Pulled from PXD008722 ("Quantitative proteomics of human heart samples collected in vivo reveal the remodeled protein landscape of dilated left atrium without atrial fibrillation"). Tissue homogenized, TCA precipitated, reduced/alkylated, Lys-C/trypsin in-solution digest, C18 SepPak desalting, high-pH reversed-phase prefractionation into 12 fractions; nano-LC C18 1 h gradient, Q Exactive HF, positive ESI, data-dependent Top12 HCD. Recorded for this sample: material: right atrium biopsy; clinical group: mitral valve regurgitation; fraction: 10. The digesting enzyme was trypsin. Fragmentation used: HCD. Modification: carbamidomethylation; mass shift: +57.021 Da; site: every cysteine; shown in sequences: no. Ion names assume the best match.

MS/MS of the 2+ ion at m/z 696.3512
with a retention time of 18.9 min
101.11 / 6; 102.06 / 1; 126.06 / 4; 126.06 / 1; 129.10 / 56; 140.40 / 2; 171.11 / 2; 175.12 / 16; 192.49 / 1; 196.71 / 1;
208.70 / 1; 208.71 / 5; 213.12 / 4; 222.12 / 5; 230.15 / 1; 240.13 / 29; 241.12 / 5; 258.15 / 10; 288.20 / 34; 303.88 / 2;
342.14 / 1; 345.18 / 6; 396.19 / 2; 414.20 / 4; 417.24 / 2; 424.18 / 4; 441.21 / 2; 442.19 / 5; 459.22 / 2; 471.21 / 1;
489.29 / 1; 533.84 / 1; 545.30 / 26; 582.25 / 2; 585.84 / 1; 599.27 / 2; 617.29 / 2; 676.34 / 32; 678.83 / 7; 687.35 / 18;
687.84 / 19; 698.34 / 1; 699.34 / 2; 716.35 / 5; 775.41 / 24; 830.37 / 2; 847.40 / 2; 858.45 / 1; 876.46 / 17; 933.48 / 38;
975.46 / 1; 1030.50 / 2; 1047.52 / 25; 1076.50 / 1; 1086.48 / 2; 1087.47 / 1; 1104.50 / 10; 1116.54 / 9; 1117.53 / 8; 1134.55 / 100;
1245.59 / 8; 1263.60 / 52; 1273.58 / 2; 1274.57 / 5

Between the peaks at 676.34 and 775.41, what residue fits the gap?
Observed 99.07, residue mass 99.07, matched to valine (V).

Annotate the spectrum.
y11	1134.55
y12	1263.60
y9	933.48
y2	288.20
y6	676.34
b2-H2O	240.13
y5	545.30
y10	1047.52
y7	775.41
precursor-NH3²⁺	687.84
precursor-H2O²⁺	687.35
y8	876.46
y1	175.12
b11	1104.50
b2	258.15
y11-H2O	1116.54
y12-H2O	1245.59
y11-NH3	1117.53
a1	101.11
b3	345.18
b2-NH3	241.12
b7	716.35
b4-NH3	442.19
y10-NH3	1030.50
b4	459.22
b11-H2O	1086.48
b6-H2O	599.27
b6	617.29
b8	847.40
y3	417.24
b8-NH3	830.37
b4-H2O	441.21
b7-H2O	698.34
b10	975.46
a11	1076.50
b11-NH3	1087.47
y8-H2O	858.45
immonium E	102.06
a2	230.15

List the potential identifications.
KESNGTVMGAELR (confidence 99%)